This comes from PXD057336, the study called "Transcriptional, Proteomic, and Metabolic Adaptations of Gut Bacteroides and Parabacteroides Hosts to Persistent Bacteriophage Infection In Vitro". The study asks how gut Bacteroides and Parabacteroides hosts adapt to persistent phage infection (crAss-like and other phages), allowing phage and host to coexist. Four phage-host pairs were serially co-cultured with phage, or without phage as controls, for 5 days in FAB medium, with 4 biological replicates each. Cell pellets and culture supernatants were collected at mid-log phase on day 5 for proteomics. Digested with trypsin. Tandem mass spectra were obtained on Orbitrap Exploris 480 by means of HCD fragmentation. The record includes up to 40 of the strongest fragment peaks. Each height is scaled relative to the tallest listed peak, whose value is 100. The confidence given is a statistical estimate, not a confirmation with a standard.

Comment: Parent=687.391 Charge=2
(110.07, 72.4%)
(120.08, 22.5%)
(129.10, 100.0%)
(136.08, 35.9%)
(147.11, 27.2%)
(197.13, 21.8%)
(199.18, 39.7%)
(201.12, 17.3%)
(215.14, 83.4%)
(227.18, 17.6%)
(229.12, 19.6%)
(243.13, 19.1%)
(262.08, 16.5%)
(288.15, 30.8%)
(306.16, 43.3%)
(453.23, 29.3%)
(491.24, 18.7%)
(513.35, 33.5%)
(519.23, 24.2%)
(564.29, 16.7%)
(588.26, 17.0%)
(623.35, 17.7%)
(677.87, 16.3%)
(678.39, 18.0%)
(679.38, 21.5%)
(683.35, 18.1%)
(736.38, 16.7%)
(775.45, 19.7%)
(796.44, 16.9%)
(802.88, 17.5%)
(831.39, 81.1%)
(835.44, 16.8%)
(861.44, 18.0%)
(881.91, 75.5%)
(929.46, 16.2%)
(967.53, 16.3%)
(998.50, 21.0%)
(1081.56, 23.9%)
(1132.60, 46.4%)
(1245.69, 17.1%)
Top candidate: KIDELFDLRPK (0.99)
Elemental formula: C63H104N16O18
Monoisotopic mass: 1372.7715 Da
From protein: S-adenosylmethionine synthase (metK, A0A139LJ92)
Protein positions: 355-365
Species: Bacteroides intestinalis
Measured neutral mass: 1372.767 Da
Fragment annotation: 147.11 y1; 513.35 y4; 775.45 y6; 1132.60 y9; 1245.69 y10; 623.35 y10²⁺; 861.44 b7; 129.10 y1-H2O; 678.39 p-H2O²⁺; 120.08 immonium F